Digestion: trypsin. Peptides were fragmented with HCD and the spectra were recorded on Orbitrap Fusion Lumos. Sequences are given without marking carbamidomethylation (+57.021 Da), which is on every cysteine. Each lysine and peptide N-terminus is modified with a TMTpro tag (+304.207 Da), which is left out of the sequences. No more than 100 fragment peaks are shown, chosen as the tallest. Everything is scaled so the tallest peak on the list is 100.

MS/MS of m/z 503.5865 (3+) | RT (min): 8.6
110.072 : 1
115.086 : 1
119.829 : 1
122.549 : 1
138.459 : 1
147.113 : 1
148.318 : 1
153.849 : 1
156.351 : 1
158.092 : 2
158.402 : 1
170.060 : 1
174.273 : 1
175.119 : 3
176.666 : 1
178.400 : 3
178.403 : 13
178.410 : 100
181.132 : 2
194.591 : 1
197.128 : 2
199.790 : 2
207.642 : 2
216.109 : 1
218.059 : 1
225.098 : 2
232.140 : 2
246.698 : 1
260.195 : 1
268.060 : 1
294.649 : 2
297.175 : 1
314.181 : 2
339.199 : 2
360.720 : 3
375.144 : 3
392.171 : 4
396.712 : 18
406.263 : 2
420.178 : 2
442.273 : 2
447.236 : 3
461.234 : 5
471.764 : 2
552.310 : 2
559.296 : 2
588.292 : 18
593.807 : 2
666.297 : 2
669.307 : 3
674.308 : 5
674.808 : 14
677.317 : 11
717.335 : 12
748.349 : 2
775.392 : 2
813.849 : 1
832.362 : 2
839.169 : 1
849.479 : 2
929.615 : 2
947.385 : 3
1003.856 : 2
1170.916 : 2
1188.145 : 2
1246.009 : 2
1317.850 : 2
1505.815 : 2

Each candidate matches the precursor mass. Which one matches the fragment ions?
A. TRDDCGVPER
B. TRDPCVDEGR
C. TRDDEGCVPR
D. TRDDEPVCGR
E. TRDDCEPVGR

Candidate D. b and y ions matched to peaks: 7 for A, 6 for B, 10 for C, 13 for D and 8 for E.

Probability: 0.99
Fragment ions: y(1)-17 at 158.092, y(1) at 175.119, y(2) at 232.140, y(5)^2 at 294.649, b(3)^2 at 339.199, y(3)-17 at 375.144, y(3) at 392.171, b(4)^2 at 396.712, b(1) at 406.263, b(5)^2 at 461.234, b(7)^2 at 559.296, y(5) at 588.292, y(6) at 717.335, b(4)-17 at 775.392, y(7) at 832.362, y(8) at 947.385